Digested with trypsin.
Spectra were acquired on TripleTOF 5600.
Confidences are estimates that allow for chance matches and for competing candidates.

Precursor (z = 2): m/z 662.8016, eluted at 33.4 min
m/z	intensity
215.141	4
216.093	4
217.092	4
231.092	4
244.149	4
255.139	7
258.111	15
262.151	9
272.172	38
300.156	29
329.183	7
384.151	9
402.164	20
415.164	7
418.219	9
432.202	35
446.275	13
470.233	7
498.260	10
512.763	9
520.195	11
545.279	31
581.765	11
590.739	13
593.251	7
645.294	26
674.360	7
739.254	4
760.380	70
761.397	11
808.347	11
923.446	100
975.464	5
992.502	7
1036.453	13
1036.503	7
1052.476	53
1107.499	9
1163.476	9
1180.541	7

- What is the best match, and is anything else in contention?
  GSQEYSQLC[Carbamidomethyl]PR (99%)

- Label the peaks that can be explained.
    272.172 y2
  432.202 y3
  545.279 y4
  760.380 y6
  923.446 y7
  1052.476 y8
  1180.541 y9
  402.164 b4
  581.765 y9-H2O²⁺
  384.151 b4-H2O
  258.111 int QE
  329.183 int SQL